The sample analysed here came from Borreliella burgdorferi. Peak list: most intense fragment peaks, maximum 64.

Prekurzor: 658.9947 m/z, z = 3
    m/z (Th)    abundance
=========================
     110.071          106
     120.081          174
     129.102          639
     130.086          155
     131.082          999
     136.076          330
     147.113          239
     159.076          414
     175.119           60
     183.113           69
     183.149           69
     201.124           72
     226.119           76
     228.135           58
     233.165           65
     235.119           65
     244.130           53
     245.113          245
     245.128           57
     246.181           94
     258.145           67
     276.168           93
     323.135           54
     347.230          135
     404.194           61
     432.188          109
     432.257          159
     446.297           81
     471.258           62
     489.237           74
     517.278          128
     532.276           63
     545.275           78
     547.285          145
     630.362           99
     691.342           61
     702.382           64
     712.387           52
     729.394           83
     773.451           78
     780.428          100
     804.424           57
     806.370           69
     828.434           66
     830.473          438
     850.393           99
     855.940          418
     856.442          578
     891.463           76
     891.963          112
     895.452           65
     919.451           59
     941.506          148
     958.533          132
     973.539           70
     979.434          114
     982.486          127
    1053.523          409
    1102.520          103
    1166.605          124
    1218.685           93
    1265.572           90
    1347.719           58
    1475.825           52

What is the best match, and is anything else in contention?
1) [Acetyl]-SAGGYAM[Oxidation]ILASDGNYVTVK (0.90)

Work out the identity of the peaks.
{"129.10": "y1-H2O", "130.09": "y1-NH3", "136.08": "Y immonium", "147.11": "y1", "246.18": "y2", "347.23": "y3", "446.30": "y4", "780.43": "y7", "895.45": "y8", "982.49": "y9", "1053.52": "y10", "1166.61": "y11"}

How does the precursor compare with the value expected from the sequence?
Theoretical m/z 658.9874; mass error +11.0 ppm.

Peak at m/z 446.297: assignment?
m/z 446.297 is assigned as y4, that is, the last 4 residues (VTVK), charge 1+.

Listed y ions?
y1, y2, y3, y4, y7, y8, y9, y10 and y11.